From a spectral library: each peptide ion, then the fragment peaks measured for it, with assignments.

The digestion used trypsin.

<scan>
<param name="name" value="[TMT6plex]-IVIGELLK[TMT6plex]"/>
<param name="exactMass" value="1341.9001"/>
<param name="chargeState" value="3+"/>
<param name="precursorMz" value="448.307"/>
<mass_to_charge>110.071 111.044 113.060 115.087 116.071 120.081 123.080 133.086 136.076 137.060 149.023 155.070 159.091 167.055 169.052 169.086 170.045 171.113 175.119 175.156 177.112 178.053 181.097 183.149 187.071 188.159 197.128 199.180 211.144 214.870 214.884 226.043 230.170 242.147 248.180 261.971 289.206 315.259 329.238 343.254 344.014 345.196 359.028 360.028 361.026 362.025 367.229 376.275 377.239 414.328 430.241 442.322 460.282 471.298 489.359 506.318 527.410 555.406 602.443 612.427 685.393 713.475 741.470 798.476</mass_to_charge>
<intensity>372 67 67 43 28 112 50 200 131 30 46 48 37 65 27 59 33 28 106 38 38 35 44 76 66 42 35 46 28 134 38 28 515 39 404 35 31 94 33 354 29 53 39 85 117 261 44 1000 32 51 35 487 27 41 624 46 40 187 84 314 50 149 495 30</intensity>
<assignment>"" "" "" "" "" "" "" "" "" "" "" "" "" "" "" "" "" "IG internal" "" "" "" "" "" "" "GE internal" "" "" "" "" "" "" "" "whole tag" "" "" "" "" "a1+" "" "b1+" "" "" "" "" "" "" "" "y1+" "" "a2+" "" "b2+" "" "" "y2+" "" "a3+" "b3+" "y3+" "b4+" "" "y4-H2O+" "b5+" ""</assignment>
</scan>
How sure: confident

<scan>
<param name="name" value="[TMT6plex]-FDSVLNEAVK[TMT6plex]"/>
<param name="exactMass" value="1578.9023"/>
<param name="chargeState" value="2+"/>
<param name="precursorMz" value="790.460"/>
<mass_to_charge>110.071 120.081 133.043 136.076 175.156 179.048 187.144 188.159 201.123 230.170 248.180 283.143 326.116 349.244 376.275 377.238 420.280 430.285 475.343 492.265 501.323 504.336 546.380 551.302 561.285 565.306 579.297 650.369 657.414 660.353 675.422 678.364 717.399 763.451 772.439 781.449 781.948 832.420 833.429 836.483 877.495 883.003 902.457 902.547 905.490 919.455 920.458 990.492 991.494 992.492 1006.538 1034.531 1088.652 1091.569 1105.570 1203.670 1204.650 1205.635 1350.741 1404.763 1405.759 1421.778 1422.782 1423.781</mass_to_charge>
<intensity>48 121 35 154 70 158 33 76 54 1000 73 37 59 111 688 152 52 32 226 507 50 33 302 62 33 53 339 185 39 51 92 323 75 37 40 50 100 31 47 33 33 31 29 171 162 41 50 32 46 51 42 178 109 31 162 42 97 52 50 34 49 51 151 189</intensity>
<assignment>"" "imm(F)" "" "" "" "" "" "" "" "whole tag" "" "" "" "a1+" "y1+" "b1+" "" "" "y2+" "b2+" "" "" "y3+" "a3+" "b3-H2O+" "" "b3+" "a4+" "y4-H2O+" "b4-H2O+" "y4+" "b4+" "" "" "y5-NH3+" "precursor-H2O++" "precursor-NH3++" "" "" "" "a6+" "" "" "y6+" "b6+" "" "" "" "" "" "a7+" "b7+" "y8+" "" "b8+" "y9+" "" "" "" "" "" "" "" ""</assignment>
</scan>
How sure: confident

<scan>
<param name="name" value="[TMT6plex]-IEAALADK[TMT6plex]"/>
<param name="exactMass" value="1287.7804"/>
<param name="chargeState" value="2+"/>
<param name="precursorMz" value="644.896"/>
<mass_to_charge>110.071 120.081 136.075 159.132 171.076 173.149 175.119 175.156 178.053 188.159 201.123 210.024 230.170 242.113 242.147 248.180 256.144 272.171 301.296 313.243 315.259 343.253 370.196 374.222 376.275 434.073 444.300 471.310 472.293 473.316 475.343 479.799 491.302 511.281 515.338 529.336 530.336 536.305 543.333 544.327 546.371 556.352 562.336 572.361 573.370 574.364 586.375 594.354 600.354 607.848 608.352 614.369 617.404 664.893 675.423 727.452 746.460 798.489 817.495 913.514 946.535 1059.625 1130.657 1131.658</mass_to_charge>
<intensity>136 42 40 27 30 33 50 62 78 64 26 33 1000 30 73 144 46 39 29 38 194 237 24 36 628 24 44 26 194 68 46 29 58 57 29 24 65 32 162 51 80 27 115 27 31 242 31 56 29 28 201 224 60 46 77 119 79 75 94 99 70 30 70 135</intensity>
<assignment>"" "" "" "" "" "" "" "" "" "" "" "" "whole tag" "" "" "" "" "" "" "" "a1+" "b1+" "" "" "y1+" "" "a2+" "" "b2+" "" "" "" "y2+" "" "a3+" "" "" "" "b3+" "y3-H2O+" "" "" "y3+" "" "" "" "a4+" "" "" "" "" "b4+" "" "" "y4+" "b5+" "y5+" "b6+" "y6+" "b7+" "y7+" "" "" ""</assignment>
</scan>
How sure: confident

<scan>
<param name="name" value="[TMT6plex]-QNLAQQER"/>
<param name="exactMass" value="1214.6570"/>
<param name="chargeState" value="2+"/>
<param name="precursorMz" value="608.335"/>
<mass_to_charge>110.072 112.087 115.087 116.071 124.039 136.075 141.066 158.092 159.076 175.119 175.156 178.053 186.087 188.037 188.159 200.103 205.064 212.103 230.170 240.097 242.147 248.181 268.129 269.124 287.134 303.177 304.160 328.700 330.233 352.161 358.228 370.170 376.275 397.183 416.159 429.263 461.719 472.271 511.283 536.306 557.365 561.354 585.355 599.822 628.397 631.314 644.355 651.333 656.391 673.416 744.401 782.372 784.451 815.401 858.442 865.408 912.507 922.428 986.497 1041.531 1042.524 1057.544 1058.539 1059.539</mass_to_charge>
<intensity>226 106 134 139 158 71 145 349 388 931 109 112 113 87 108 76 178 134 929 133 177 340 93 176 115 79 66 81 197 79 272 80 468 85 77 82 87 401 158 1000 193 114 498 231 68 133 106 623 520 66 86 496 313 62 263 71 103 102 104 72 111 189 544 698</intensity>
<assignment>"" "imm(R-NH3)" "" "" "" "" "" "y1-NH3+" "" "y1+" "" "" "" "" "" "" "" "" "whole tag" "" "" "" "" "" "y2-NH3+" "" "y2+" "" "a1+" "" "b1+" "" "" "" "" "" "" "b2+" "" "" "a3+" "" "b3+" "precursor-NH3++" "a4+" "y5+" "" "" "b4+" "" "y6+" "" "b5+" "" "y7+" "" "b6+" "" "" "" "" "" "" ""</assignment>
</scan>
How sure: confident

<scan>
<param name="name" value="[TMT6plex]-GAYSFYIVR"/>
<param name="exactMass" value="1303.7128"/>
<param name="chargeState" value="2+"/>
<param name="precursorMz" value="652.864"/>
<mass_to_charge>110.071 112.087 115.086 116.071 120.081 136.076 142.097 155.081 158.092 173.128 175.119 178.053 183.149 188.159 199.107 201.123 210.025 211.144 214.355 214.367 215.139 227.102 230.170 248.180 257.160 261.972 272.171 274.187 287.191 317.199 330.233 358.228 376.275 388.237 398.171 457.296 473.290 473.328 477.323 491.301 493.296 501.322 503.257 521.291 550.334 590.312 608.323 631.312 709.383 727.399 737.381 755.391 760.355 784.434 790.281 800.468 857.412 890.458 918.454 1031.541 1075.552 1130.580 1146.591 1147.592</mass_to_charge>
<intensity>377 102 72 94 429 893 160 59 232 208 1000 170 96 116 150 96 109 74 80 241 80 95 920 337 150 240 62 97 188 63 136 193 398 351 70 77 89 144 58 66 66 470 81 168 65 147 453 107 57 220 86 841 86 89 425 86 257 181 623 128 111 91 237 490</intensity>
<assignment>"" "imm(R-NH3)" "" "" "imm(F)" "imm(Y)" "" "" "y1-NH3+" "" "y1+" "" "" "" "" "" "" "" "" "" "" "" "whole tag" "" "y2-NH3+" "" "" "y2+" "b1+" "" "a2+" "b2+" "" "" "YSF internal" "" "" "" "" "" "a3+" "" "" "b3+" "y4+" "b4-H2O+" "b4+" "" "" "a5+" "b5-H2O+" "b5+" "" "y6+" "" "" "" "a6+" "b6+" "b7+" "" "" "" ""</assignment>
</scan>
How sure: confident

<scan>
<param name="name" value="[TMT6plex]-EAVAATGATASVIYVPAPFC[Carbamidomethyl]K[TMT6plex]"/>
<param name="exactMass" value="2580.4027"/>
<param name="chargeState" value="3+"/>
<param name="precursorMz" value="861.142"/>
<mass_to_charge>110.071 120.081 136.075 141.102 155.081 169.097 169.133 173.091 212.103 217.133 230.112 230.169 242.113 248.179 249.159 262.151 313.149 376.274 377.717 386.721 390.716 406.227 415.233 429.740 433.296 450.751 478.776 479.274 483.264 492.270 501.276 513.791 514.794 527.788 529.315 536.305 546.380 562.299 571.304 580.308 600.353 646.321 671.390 683.372 731.459 759.406 772.437 780.424 829.458 830.532 851.458 852.915 858.473 900.496 931.579 948.513 957.538 1001.540 1028.575 1047.574 1059.627 1099.611 1141.600 1170.649</mass_to_charge>
<intensity>181 116 164 72 87 84 115 70 166 102 84 542 289 155 83 98 77 409 212 115 230 819 188 168 256 387 83 360 160 494 531 81 261 445 204 321 181 414 253 85 251 85 386 78 321 260 234 1000 227 95 137 70 418 412 83 790 153 70 115 96 74 117 249 85</intensity>
<assignment>"" "imm(F)" "imm(Y)" "" "" "" "" "" "ATG-H2O internal" "" "ATG internal" "whole tag" "" "" "" "" "" "y1+" "" "" "y4++" "" "" "" "" "" "" "" "" "" "" "" "" "" "b3+" "y2+" "" "" "" "" "b4+" "" "b5+" "y3+" "" "" "b6+" "y4+" "b7+" "" "y5+" "" "" "b8+" "" "y6+" "" "b9+" "" "y7+" "" "" "b11-H2O+" ""</assignment>
</scan>
How sure: confident